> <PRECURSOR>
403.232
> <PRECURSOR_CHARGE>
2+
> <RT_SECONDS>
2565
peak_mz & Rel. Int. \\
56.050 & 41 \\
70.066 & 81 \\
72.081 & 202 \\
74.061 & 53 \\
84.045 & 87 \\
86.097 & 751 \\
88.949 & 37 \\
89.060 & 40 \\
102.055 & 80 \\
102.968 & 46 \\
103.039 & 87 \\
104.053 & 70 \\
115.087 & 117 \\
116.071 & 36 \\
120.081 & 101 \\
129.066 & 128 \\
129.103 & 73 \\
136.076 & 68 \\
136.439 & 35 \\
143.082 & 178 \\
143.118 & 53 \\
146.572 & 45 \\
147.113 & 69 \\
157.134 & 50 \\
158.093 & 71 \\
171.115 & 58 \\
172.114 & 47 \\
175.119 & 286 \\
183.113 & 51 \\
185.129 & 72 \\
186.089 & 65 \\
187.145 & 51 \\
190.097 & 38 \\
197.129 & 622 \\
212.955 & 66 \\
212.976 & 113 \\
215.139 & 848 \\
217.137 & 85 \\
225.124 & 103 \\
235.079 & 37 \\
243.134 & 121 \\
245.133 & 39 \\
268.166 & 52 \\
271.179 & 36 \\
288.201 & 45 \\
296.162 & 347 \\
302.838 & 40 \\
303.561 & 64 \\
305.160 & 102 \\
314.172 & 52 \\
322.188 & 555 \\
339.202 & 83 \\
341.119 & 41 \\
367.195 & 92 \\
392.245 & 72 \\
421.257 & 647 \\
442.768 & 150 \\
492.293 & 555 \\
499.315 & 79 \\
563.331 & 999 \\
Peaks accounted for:
y1+ 175.12
y2+ 322.19
y3+ 421.26
y4+ 492.29
y5+ 563.33
b2+ 243.13
b3+ 314.17
y1-NH3+ 158.09
y2-NH3+ 305.16
b2-H2O+ 225.12
b3-H2O+ 296.16
b4-H2O+ 367.20
a1+ 102.06
a2+ 215.14
int(AA-CO) 115.09
int(AA) 143.08
int(AV-CO) 143.12
int(IA-CO) 157.13
int(AV) 171.12
int(IA) 185.13
V immonium 72.08
E-H2O immonium 84.05
L/I immonium 86.10
F immonium 120.08
Proposed sequence: EIAAVFR
ID confidence: 98%
PTMs: none | Formula: C37H60N10O10 | Theoretical neutral mass: 804.4494 Da | Explained intensity: 70% | Bonds covered: 5 of 6 | From protein: Large ribosomal subunit protein uL10m (MRPL10, Q3MHY7) | Residues: 85-91 | Order not fixed by the main ion series: E1-I2

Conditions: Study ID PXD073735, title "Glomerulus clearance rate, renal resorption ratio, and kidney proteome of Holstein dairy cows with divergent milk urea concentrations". Sample source (organism): Bos taurus. Proteolysis: trypsin. Instrument = Q Exactive HF.